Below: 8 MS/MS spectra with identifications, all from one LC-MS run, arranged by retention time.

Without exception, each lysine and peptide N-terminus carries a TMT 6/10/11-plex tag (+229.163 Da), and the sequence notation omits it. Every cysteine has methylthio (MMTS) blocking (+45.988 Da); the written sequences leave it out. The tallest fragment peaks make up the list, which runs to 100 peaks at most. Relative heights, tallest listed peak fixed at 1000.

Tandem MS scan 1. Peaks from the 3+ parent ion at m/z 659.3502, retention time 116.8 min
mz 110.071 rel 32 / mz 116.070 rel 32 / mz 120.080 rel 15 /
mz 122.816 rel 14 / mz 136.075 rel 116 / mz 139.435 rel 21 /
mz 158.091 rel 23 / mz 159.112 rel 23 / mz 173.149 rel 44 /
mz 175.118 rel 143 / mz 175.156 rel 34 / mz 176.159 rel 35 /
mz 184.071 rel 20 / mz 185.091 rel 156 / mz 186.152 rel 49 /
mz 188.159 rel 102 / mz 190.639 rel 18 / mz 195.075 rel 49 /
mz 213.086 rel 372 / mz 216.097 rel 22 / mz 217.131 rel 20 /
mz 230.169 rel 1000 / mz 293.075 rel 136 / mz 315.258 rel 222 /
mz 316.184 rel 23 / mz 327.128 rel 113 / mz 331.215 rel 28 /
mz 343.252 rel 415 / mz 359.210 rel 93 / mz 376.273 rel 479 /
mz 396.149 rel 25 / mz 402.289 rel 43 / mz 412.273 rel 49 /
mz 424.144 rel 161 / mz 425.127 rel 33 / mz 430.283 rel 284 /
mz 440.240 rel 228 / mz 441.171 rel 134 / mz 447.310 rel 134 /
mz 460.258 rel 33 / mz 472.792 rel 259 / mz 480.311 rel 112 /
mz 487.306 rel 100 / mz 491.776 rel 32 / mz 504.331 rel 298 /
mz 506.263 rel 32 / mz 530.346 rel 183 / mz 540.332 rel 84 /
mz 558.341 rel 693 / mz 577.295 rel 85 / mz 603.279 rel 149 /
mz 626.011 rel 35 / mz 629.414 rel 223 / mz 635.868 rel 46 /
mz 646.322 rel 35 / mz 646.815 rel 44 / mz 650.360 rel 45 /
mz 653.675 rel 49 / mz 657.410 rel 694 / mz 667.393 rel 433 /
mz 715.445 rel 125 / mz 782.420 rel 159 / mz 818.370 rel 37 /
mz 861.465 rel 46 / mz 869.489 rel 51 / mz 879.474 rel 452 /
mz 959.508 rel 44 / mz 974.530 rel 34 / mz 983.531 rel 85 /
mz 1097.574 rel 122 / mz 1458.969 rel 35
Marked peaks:
  136.08 immonium Y
  185.09 int. PD-28
  213.09 int. PD
  216.10 int. SQ
  230.17 whole tag
  315.26 a1
  327.13 int. PDN
  343.25 b1
  376.27 y1
  402.29 a2
  412.27 b2-18
  430.28 b2
  440.24 y5(2+)
  441.17 int. PDNN
  487.31 y2-17
  504.33 y2
  530.35 a3
  540.33 b3-18
  558.34 b3
  603.28 y8-17(2+)
  629.41 a4
  653.68 precursor-17(3+)
  657.41 b4
  667.39 y3
  782.42 y4
  861.47 y5-18
  869.49 b6
  879.47 y5
  983.53 b7
  1097.57 b8
Peptide call: LSQVPDNNPDYQK
How sure: 99%
Modifications: only the fixed ones | Monoisotopic mass: 1975.0417 Da | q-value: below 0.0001 | Neutral mass: 1975.029 Da

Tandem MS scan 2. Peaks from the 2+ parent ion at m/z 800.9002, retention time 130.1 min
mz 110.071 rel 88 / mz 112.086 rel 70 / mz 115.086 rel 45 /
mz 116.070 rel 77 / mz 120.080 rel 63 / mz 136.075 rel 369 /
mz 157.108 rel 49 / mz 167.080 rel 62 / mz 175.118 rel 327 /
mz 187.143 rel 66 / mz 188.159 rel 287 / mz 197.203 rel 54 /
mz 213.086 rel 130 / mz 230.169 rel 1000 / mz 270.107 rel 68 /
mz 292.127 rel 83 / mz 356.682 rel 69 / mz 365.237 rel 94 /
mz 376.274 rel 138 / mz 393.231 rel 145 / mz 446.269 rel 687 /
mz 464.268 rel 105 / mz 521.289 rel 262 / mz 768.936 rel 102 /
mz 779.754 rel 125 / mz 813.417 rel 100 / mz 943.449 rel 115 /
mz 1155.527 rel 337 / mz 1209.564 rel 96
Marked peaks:
  112.09 immonium R-17
  136.08 immonium Y
  157.11 y1-18
  175.12 y1
  213.09 int. PD
  230.17 whole tag
  270.11 int. PDG
  292.13 int. YQ
  365.24 a1
  393.23 b1
  446.27 y4
  464.27 b2
  521.29 b3
  943.45 b6
  1155.53 b8
Peptide call: YAGYQMPDGTIR
How sure: 99%
Modifications: only the fixed ones | Monoisotopic mass: 1599.7918 Da | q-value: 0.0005 | Neutral mass: 1599.786 Da

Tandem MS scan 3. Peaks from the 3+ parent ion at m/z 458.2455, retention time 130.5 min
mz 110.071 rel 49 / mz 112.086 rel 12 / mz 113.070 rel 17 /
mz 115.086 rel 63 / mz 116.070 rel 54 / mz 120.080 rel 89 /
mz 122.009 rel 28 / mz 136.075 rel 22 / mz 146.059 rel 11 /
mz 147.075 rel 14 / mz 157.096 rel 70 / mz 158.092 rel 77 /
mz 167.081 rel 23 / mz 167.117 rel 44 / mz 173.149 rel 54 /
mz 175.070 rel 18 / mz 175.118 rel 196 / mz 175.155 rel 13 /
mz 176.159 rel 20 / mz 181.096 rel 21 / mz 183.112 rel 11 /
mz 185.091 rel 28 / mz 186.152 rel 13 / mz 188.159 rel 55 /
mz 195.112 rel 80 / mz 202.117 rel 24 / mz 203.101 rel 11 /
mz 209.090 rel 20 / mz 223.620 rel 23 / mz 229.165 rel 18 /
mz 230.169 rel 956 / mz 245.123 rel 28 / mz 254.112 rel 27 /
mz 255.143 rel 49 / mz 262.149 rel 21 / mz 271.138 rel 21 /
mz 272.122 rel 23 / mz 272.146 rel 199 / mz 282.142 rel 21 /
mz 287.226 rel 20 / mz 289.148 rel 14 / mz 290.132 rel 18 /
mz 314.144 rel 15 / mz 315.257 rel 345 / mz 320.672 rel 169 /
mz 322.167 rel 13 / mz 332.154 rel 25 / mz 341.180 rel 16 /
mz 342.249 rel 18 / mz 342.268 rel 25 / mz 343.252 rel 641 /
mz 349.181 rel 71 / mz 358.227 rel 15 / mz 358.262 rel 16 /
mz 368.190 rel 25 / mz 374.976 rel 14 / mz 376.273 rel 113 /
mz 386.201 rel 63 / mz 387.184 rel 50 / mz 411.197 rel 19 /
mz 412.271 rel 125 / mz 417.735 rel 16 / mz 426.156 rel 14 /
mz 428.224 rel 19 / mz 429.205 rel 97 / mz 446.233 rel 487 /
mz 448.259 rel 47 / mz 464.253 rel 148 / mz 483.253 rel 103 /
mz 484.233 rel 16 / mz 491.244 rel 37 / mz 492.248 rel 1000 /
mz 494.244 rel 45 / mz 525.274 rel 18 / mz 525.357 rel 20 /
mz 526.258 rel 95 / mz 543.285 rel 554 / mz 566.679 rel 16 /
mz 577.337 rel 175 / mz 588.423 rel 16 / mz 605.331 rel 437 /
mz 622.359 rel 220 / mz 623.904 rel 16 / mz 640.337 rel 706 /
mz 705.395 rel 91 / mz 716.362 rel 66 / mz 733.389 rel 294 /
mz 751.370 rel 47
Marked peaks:
  112.09 immonium R-17
  147.08 int. SS-28
  157.10 int. PS-28
  158.09 y1-17
  167.08 int. PS-18
  167.12 int. PP-28
  175.07 int. SS
  175.12 y1
  185.09 int. PS
  195.11 int. PP
  223.62 y4(2+)
  230.17 whole tag
  245.12 y2-17
  254.11 int. PSS-18
  262.15 y2
  272.12 int. PSS
  272.15 y5(2+)
  282.14 int. PPS
  315.26 a1
  320.67 y6(2+)
  332.15 y3-17
  343.25 b1
  349.18 y3
  428.22 y4-18
  429.21 y4-17
  446.23 y4
  464.25 a2
  492.25 b2
  525.27 y5-18
  526.26 y5-17
  543.29 y5
  577.34 a3
  605.33 b3
  640.34 y6
  705.40 a4
  716.36 b4-17
  733.39 b4
  751.37 y7-17
Peptide call: ICLQPPPSSR
How sure: 99%
Modifications: only the fixed ones | Monoisotopic mass: 1371.7206 Da | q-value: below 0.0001 | Neutral mass: 1371.715 Da

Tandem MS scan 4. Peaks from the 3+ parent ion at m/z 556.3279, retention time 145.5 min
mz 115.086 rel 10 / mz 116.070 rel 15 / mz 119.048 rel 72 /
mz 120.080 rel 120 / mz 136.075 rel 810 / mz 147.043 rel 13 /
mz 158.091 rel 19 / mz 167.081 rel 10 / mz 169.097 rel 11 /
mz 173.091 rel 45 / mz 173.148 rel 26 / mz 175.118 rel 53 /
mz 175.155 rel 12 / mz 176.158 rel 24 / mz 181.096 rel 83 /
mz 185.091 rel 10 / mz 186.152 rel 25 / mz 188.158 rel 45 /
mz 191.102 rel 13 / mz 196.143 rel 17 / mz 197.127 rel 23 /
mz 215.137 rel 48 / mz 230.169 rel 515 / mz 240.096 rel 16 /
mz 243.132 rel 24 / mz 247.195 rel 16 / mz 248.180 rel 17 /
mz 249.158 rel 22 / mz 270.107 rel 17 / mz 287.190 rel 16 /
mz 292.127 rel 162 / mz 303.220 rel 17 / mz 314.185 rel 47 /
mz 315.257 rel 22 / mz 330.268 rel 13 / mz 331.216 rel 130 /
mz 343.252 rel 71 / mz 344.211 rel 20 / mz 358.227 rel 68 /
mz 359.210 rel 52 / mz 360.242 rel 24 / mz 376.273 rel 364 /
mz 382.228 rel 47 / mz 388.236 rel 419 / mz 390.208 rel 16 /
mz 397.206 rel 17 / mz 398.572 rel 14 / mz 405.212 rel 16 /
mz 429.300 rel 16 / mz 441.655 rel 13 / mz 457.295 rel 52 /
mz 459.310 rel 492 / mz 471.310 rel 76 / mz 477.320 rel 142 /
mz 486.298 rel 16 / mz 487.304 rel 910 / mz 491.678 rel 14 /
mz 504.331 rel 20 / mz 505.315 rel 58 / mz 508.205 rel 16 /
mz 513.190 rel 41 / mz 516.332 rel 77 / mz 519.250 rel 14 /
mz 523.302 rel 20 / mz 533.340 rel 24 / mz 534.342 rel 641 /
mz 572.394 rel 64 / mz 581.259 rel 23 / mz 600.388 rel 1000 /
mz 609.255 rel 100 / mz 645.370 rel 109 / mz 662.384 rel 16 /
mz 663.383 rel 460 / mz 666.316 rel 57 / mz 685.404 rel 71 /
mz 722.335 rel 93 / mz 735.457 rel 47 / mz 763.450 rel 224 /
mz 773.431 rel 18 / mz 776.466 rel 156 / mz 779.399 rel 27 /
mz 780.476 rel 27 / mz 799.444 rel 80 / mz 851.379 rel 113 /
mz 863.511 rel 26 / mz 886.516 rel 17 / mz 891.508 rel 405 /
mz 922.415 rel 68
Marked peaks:
  136.08 immonium Y
  215.14 int. IE-28
  230.17 whole tag
  243.13 int. IE
  292.13 int. YQ
  303.22 a1
  331.22 b1
  360.24 a2
  376.27 y1
  388.24 b2
  405.21 int. IYQ
  459.31 a3
  477.32 y2
  487.30 b3
  516.33 y3-18
  534.34 y3
  572.39 a4
  600.39 b4
  645.37 y4-18
  663.38 y4
  735.46 a5
  763.45 b5
  776.47 y5
  863.51 a6
  886.52 y6-18
  891.51 b6
Peptide call: TGVIYQIEGTK
How sure: 99%
Modifications: only the fixed ones | Monoisotopic mass: 1665.9707 Da | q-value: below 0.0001 | Neutral mass: 1665.962 Da

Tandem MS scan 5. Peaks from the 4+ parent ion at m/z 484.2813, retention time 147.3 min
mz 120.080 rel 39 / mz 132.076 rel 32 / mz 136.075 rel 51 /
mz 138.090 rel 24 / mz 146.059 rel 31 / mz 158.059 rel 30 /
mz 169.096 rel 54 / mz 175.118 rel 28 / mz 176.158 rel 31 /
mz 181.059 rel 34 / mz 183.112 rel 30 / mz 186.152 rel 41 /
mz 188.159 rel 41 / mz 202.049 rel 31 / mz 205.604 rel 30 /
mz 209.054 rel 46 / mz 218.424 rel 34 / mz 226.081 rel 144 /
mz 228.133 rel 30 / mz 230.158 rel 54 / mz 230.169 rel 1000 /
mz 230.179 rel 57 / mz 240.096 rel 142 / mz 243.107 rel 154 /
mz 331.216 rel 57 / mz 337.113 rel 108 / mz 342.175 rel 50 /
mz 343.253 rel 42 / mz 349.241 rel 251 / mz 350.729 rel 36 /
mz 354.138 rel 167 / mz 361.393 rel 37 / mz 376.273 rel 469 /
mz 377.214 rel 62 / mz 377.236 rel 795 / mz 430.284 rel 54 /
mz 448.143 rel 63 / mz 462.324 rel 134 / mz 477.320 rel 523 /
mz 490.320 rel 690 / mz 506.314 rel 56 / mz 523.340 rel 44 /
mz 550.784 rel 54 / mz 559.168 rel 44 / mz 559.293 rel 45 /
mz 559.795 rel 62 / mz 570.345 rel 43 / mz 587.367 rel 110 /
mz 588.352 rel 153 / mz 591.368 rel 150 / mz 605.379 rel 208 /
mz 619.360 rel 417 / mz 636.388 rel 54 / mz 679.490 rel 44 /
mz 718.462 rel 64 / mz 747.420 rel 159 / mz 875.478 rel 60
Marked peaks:
  120.08 immonium F
  228.13 int. QV
  230.16 y2-18(2+)
  230.17 whole tag
  243.11 int. QN
  342.18 int. NQV
  349.24 a1
  350.73 y4-18(2+)
  376.27 y1
  377.24 b1
  462.32 a2
  477.32 y2
  490.32 b2
  587.37 y3-18
  588.35 y3-17
  591.37 a3
  605.38 y3
  619.36 b3
  718.46 y4
  747.42 b4
  875.48 b5
Peptide call: FLEQQNQVLQTK
How sure: 99%
Modifications: only the fixed ones | Monoisotopic mass: 1933.1039 Da | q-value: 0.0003 | Neutral mass: 1933.096 Da

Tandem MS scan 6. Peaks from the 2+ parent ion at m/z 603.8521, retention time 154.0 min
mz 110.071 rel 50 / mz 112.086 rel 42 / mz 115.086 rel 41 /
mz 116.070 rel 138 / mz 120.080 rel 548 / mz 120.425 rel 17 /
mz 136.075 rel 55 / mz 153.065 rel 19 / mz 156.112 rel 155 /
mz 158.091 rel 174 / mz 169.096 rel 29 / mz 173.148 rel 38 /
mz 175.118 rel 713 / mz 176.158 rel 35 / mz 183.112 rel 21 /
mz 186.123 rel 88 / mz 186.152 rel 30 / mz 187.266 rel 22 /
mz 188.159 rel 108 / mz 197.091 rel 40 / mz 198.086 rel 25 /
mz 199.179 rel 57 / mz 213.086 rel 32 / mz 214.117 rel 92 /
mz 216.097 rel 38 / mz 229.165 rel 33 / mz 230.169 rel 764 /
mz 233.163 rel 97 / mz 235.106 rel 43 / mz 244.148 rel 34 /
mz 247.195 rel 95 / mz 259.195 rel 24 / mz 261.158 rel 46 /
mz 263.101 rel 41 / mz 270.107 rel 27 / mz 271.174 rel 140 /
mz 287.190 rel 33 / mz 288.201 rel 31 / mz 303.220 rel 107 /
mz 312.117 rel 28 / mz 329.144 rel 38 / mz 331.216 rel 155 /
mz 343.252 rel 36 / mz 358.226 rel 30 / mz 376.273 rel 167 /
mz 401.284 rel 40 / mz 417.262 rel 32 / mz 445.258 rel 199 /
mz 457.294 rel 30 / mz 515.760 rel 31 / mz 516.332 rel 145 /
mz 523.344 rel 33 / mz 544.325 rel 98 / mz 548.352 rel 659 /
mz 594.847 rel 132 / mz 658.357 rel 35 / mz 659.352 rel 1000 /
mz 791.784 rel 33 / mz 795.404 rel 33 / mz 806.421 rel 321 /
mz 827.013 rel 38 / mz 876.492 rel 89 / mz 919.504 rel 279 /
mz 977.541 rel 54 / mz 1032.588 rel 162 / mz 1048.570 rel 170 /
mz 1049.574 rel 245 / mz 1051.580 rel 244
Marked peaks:
  112.09 immonium R-17
  120.08 immonium F
  158.09 y1-17
  175.12 y1
  186.12 int. NV-28
  214.12 int. NV
  230.17 whole tag
  233.16 int. FL-28
  235.11 int. DF-28
  261.16 int. FL
  263.10 int. DF
  271.17 y2-17
  288.20 y2
  303.22 a1
  329.14 int. NVD
  331.22 b1
  401.28 y3
  417.26 a2
  445.26 b2
  516.33 a3
  544.33 b3
  548.35 y4
  594.85 precursor-18(2+)
  659.35 b4
  806.42 b5
  876.49 y7
  919.50 b6
  1032.59 b7
Peptide call: TNVDFLLR
How sure: 99%
Modifications: only the fixed ones | Monoisotopic mass: 1205.6971 Da | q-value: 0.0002 | Neutral mass: 1205.690 Da

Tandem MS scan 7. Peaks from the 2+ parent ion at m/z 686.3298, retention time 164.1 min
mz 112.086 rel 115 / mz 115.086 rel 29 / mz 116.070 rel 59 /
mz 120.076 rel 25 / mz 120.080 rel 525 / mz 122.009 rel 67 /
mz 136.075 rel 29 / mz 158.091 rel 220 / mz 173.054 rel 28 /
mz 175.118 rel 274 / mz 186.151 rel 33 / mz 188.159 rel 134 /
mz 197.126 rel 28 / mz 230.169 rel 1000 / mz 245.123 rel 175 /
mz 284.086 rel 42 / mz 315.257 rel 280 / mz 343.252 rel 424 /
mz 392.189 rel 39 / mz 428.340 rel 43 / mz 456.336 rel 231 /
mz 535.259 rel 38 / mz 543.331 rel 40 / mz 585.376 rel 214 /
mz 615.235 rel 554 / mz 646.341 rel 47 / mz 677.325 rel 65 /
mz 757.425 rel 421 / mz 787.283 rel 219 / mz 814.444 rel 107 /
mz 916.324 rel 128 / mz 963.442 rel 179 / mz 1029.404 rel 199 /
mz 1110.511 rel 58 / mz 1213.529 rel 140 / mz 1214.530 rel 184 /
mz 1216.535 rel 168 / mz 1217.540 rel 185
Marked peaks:
  112.09 immonium R-17
  120.08 immonium F
  158.09 y1-17
  173.05 int. GD
  175.12 y1
  230.17 whole tag
  245.12 y2-17
  315.26 a1
  343.25 b1
  392.19 y3-17
  428.34 a2
  456.34 b2
  585.38 b3
  615.24 y5
  677.33 precursor-18(2+)
  757.43 b5
  787.28 y7
  814.44 b6
  916.32 y8
  963.44 b7
  1029.40 y9
  1110.51 b8
Peptide call: LLEGDGCFSR
How sure: 99%
Modifications: only the fixed ones | Monoisotopic mass: 1370.6525 Da | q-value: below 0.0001 | Neutral mass: 1370.645 Da

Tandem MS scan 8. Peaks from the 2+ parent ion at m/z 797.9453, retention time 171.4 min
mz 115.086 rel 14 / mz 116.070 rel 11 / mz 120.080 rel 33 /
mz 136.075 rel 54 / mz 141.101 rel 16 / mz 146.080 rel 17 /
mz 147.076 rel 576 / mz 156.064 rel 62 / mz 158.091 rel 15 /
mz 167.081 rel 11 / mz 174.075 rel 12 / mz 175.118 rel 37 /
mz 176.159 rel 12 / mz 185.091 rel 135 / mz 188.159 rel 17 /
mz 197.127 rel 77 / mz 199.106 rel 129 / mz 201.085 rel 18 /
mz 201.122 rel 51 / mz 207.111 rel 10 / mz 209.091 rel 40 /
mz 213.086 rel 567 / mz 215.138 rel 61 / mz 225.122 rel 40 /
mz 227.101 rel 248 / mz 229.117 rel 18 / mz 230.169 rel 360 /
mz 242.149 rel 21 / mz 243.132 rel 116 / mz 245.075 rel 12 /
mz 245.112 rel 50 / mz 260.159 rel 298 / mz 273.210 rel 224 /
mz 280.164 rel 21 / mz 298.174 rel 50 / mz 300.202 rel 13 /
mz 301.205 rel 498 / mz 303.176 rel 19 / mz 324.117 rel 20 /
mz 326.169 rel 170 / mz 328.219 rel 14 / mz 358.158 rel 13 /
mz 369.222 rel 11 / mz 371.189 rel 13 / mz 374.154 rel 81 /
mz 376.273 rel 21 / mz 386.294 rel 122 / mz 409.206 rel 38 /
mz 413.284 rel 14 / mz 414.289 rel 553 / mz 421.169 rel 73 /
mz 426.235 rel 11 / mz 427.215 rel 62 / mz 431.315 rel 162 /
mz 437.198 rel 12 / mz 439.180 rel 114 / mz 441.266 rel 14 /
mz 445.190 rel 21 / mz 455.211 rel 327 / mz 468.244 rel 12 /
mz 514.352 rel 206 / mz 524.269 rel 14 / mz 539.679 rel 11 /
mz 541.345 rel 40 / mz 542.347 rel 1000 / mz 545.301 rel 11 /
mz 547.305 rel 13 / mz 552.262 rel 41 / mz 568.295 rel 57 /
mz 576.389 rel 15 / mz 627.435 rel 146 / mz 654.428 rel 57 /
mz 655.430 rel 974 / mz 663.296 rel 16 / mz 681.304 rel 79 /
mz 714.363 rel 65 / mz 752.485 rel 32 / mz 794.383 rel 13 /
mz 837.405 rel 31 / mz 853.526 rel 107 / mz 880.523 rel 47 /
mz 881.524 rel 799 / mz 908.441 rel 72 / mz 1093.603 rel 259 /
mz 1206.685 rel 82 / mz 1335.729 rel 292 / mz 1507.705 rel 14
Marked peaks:
  147.08 y1
  185.09 int. PD-28
  199.11 int. PE-28
  201.12 int. DL-28
  209.09 int. PE-18
  213.09 int. PD
  227.10 int. PE
  229.12 int. DL
  230.17 whole tag
  242.15 y2-18
  243.13 y2-17
  260.16 y2
  273.21 a1
  301.21 b1
  326.17 int. PDL
  358.16 int. DLE
  371.19 y3-18
  386.29 a2
  414.29 b2
  439.18 int. PEPD
  455.21 int. EPDL
  468.24 int. QLPE
  514.35 a3
  542.35 b3
  552.26 int. PEPDL
  568.30 int. PDLEI
  627.44 a4
  655.43 b4
  681.30 int. PEPDLE
  714.36 y6
  752.49 b5
  853.53 a6
  881.52 b6
  1093.60 b8
  1206.69 b9
  1335.73 b10
Peptide call: ALQLPEPDLEIQ
How sure: 99%
Modifications: only the fixed ones | Monoisotopic mass: 1593.8817 Da | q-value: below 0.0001 | Neutral mass: 1593.876 Da

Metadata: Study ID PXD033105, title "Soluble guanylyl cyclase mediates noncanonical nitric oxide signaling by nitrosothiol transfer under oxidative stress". Species listed for the study: Mus musculus and Rattus norvegicus. Enzyme: trypsin. The mass spectrometer was Q Exactive HF.